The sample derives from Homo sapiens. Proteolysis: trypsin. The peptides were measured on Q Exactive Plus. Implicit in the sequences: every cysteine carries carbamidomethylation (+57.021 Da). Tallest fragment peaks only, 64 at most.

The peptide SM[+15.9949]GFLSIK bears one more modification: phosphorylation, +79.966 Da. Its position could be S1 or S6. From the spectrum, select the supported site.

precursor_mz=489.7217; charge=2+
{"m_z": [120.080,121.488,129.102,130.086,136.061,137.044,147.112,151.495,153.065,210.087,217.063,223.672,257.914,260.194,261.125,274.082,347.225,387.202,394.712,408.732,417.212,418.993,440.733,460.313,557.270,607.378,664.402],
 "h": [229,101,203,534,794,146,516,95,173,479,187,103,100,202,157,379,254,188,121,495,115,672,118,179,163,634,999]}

The answer is S1, corresponding to S[+79.9663]M[+15.9949]GFLSIK. Ion evidence (y3 at 347.225, y5 at 607.378 and y6 at 664.402) fits S1, not S6.

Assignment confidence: 0.99
Ion assignments: 120.080: imm(F), 129.102: y1-H2O, 130.086: y1-NH3, 147.112: y1, 217.063: b2-H3PO4, 260.194: y2, 274.082: b3-H3PO4, 347.225: y3, 440.733: p-H3PO4++, 460.313: y4, 607.378: y5, 664.402: y6